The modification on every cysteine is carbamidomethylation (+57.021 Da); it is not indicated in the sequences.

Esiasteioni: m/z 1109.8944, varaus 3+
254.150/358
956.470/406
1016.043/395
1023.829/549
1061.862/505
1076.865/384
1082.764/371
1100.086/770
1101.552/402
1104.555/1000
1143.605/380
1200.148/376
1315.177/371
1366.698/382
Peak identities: b3 (254.150), y18 2+ (1016.043), y30 3+ (1076.865), y20 2+ (1100.086), y21 2+ (1143.605), y22 2+ (1200.148), y24 2+ (1315.177)
Likeliest peptide: VPGETNTDDLSPAPDAWSRPDIPLHALAMLK
How sure: 60%
Other possibilities: none of these, probability 40%
Measured neutral mass: 3326.661 Da

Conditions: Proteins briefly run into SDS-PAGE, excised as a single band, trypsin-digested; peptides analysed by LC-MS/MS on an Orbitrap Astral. Experimental condition: material: biological traces on historical clothing; extract: SDS-PAGE single band, trypsin digest. The enzyme used for digestion was trypsin. Note that the instrument was Orbitrap Astral.